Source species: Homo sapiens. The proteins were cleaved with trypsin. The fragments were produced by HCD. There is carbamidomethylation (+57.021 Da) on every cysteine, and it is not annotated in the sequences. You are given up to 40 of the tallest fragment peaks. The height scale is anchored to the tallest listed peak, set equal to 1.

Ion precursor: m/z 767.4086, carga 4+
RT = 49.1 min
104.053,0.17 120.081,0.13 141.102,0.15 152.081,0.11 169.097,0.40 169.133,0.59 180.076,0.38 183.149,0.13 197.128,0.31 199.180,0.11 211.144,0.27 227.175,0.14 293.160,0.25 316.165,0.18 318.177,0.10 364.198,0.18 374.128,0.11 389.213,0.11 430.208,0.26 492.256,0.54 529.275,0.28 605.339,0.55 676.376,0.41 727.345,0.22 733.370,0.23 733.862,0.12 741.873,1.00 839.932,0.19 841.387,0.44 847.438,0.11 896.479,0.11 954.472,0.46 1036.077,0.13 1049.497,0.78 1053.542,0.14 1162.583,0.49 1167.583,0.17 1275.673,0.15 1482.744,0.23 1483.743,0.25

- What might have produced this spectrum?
  #1 [Acetyl]-HIAQLAGNSDLILPVPAFNVINGGSHAGNK, secure

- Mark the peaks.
  y15++ at 741.873 | b10 at 1049.497 | internal PV-CO at 169.133 | b5 at 605.339 | b4 at 492.256 | b11 at 1162.583 | y10 at 954.472 | y9 at 841.387 | b6 at 676.376 | internal PA at 169.097 | b1 at 180.076 | internal PV at 197.128 | internal PAFNV at 529.275 | internal LP at 211.144 | internal PAFN at 430.208 | b2 at 293.160 | y15 13C at 1483.743 | y15 at 1482.744 | y8 at 727.345 | y17++ at 839.932 | b3 at 364.198 | internal PAF at 316.165 | y12 at 1167.583 | internal PA-CO at 141.102 | b12 at 1275.673 | y11 at 1053.542 | internal LI at 227.175 | internal LP-CO at 183.149 | imm. F at 120.081 | internal LI-CO at 199.180 | y4 at 389.213 | y18++ at 896.479 | internal GNSD at 374.128 | b8 at 847.438 | a1 at 152.081 | y3 at 318.177

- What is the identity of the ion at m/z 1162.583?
  The peak at m/z 1162.583 is b11: the first 11 residues (HIAQLAGNSDL), charge 1+.